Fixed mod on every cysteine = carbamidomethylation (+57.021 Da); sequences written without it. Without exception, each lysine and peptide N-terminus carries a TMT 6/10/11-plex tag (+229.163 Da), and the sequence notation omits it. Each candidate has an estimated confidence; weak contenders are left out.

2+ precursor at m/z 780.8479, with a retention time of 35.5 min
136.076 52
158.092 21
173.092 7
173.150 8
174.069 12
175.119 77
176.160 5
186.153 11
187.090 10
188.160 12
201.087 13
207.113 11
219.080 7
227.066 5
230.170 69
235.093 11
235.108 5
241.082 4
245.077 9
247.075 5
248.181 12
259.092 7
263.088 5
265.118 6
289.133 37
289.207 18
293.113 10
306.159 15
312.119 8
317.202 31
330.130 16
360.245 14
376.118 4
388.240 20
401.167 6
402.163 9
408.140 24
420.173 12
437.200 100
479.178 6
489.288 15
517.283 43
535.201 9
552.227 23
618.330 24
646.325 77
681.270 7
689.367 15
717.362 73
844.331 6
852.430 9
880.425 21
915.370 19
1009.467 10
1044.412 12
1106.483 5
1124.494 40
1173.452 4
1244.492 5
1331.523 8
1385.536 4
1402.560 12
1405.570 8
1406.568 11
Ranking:
1. SAEEAYEDMMR | 99%
Modifications: only the fixed ones; Molecular formula: C61[13C]4H102N15[15N]O24S2; Calculated mass: 1559.6799 Da; Precursor mass error: +0.9 ppm; Matched intensity: 90%; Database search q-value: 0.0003; Observed mass: 1559.681 Da
Assignments: 175.119 y1, 306.159 y2, 437.200 y3, 552.227 y4, 681.270 y5, 844.331 y6, 915.370 y7, 1044.412 y8, 1173.452 y9, 1244.492 y10, 317.202 b1, 388.240 b2, 517.283 b3, 646.325 b4, 717.362 b5, 880.425 b6, 1009.467 b7, 1124.494 b8, 158.092 y1-NH3, 289.133 y2-NH3, 420.173 y3-NH3, 535.201 y4-NH3, 1106.483 b8-H2O, 289.207 a1, 360.245 a2, 489.288 a3, 618.330 a4, 689.367 a5, 852.430 a6, 173.092 AE-CO internal, 201.087 AE internal, 207.113 AY-CO internal, 219.080 DM-CO internal, 227.066 ED-H2O internal, 235.093 MM-CO internal, 235.108 AY internal, 241.082 EE-H2O internal, 245.077 ED internal, 247.075 DM internal, 259.092 EE internal, 263.088 MM internal, 265.118 YE-CO internal, 293.113 YE internal, 312.119 AEE-H2O internal, 330.130 AEE internal, 376.118 EDM internal, 401.167 AEEA internal, 408.140 YED internal, 479.178 AYED internal, 136.076 imm(Y), 230.170 whole tag

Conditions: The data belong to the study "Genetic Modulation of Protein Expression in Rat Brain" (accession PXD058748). Biological source: Rattus norvegicus. The sample: material: whole brain. The digesting enzyme was trypsin. Run on Orbitrap Fusion, fragmented with HCD.